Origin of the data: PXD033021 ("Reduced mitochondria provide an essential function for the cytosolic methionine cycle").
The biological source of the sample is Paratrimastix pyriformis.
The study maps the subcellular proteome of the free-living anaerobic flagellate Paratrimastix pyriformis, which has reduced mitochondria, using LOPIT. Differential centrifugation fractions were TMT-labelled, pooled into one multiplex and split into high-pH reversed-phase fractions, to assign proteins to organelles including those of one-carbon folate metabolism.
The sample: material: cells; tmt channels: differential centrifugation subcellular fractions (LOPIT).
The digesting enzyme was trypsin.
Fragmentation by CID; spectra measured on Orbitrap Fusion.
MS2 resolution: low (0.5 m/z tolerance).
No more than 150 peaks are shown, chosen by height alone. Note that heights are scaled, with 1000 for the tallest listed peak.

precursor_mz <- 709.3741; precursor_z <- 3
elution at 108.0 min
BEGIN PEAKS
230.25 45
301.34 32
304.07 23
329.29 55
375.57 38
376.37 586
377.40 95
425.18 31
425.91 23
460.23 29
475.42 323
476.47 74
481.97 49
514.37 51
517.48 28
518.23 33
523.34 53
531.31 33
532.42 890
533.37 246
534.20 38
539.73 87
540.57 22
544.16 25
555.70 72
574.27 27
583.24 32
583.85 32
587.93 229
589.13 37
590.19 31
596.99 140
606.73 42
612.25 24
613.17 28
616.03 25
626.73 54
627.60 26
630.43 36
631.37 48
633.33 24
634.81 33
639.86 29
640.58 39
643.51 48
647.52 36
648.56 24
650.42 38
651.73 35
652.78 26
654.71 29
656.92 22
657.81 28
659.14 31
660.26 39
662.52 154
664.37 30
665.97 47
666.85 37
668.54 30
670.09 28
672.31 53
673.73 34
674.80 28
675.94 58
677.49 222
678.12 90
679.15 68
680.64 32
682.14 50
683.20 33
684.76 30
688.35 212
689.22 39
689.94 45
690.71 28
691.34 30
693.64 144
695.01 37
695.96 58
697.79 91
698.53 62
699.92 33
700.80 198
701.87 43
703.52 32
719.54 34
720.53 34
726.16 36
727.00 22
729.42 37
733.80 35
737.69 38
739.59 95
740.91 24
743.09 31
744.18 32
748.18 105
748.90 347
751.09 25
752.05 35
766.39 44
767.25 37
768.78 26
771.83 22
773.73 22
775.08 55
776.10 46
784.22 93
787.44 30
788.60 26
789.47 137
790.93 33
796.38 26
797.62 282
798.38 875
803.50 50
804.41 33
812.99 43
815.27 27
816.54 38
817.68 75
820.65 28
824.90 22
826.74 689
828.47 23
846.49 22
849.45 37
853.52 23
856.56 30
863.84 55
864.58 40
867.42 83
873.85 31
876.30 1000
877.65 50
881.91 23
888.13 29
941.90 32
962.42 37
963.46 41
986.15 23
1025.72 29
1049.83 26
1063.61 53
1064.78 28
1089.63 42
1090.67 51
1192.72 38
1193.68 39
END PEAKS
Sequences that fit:
1. (+229.16)-VM(+15.99)NQMLTEMDGVGVK(+229.16) (prob. 0.65)
2. (+229.16)-VMNQM(+15.99)LTEMDGVGVK(+229.16) (prob. 0.35)
The doubt is over which residue is modified.
Protein's organism: Paratrimastix pyriformis
Assigned peaks, taking the likeliest candidate: b1+ (329.29); y1+ (376.37); y1+ M+1 (377.40); y2+ (475.42); y3+ or y8++ (532.42); b8-H2O++ (587.93); b8++ (596.99); b9++ (662.52); y5+ (688.35); y5+ M+1 (689.22); b11-H2O++ (739.59); b11++ (748.18); y6+ (803.50); y6+ M+1 (804.41); b13++ (826.74); b5+ (849.45); b14-H2O++ or b14-NH3++ (867.42); b14++ (876.30); b8+ (1192.72)